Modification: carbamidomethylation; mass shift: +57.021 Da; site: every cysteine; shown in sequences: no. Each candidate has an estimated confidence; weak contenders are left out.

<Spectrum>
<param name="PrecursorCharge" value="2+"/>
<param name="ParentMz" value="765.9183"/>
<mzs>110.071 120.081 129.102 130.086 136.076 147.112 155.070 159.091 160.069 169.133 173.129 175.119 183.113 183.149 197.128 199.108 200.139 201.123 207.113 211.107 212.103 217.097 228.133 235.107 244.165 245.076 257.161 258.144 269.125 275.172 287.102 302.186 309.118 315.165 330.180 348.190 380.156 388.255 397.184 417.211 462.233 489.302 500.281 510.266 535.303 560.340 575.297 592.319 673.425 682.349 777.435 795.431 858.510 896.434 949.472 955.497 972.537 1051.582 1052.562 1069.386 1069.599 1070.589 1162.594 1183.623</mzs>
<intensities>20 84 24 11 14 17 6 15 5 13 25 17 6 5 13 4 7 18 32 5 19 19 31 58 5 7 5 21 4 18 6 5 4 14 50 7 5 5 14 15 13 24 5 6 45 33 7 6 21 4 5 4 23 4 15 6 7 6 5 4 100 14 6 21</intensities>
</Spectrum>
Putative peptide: FSINPNGQIATLQK, 0.99
Monoisotopic mass: 1529.8202 Da
Error: +1.2 ppm
Share of listed intensity explained: 75%
Cleavages seen: 11 of 13
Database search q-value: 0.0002
Protein's organism: Homo sapiens
Ion assignments: immonium F at 120.081, y1-H2O at 129.102, y1-NH3 at 130.086, y1 at 147.112, int SI-CO at 173.129, int SI-H2O at 183.113, int IN-CO at 200.139, int SI at 201.123, a2 at 207.113, int NP at 212.103, b2-H2O at 217.097, int IN at 228.133, b2 at 235.107, y2-H2O at 257.161, y2-NH3 at 258.144, int PNG at 269.125, y2 at 275.172, int SIN at 315.165, b3-H2O at 330.180, b3 at 348.190, y3 at 388.255, int PNGQ at 397.184, b4 at 462.233, y4 at 489.302, int PNGQI at 510.266, y10^2 at 535.303, y5 at 560.340, y11^2 at 592.319, y6 at 673.425, y8 at 858.510, y9 at 972.537, y10-H2O at 1051.582, y10-NH3 at 1052.562, y10 at 1069.599

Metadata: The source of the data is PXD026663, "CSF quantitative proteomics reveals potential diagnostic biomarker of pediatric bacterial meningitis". Sample: Homo sapiens. Conditions of this sample: material: cerebrospinal fluid. The digesting enzyme was trypsin. Spectra from Q Exactive. Charge deconvolution was applied to those fragments whose charge was readable.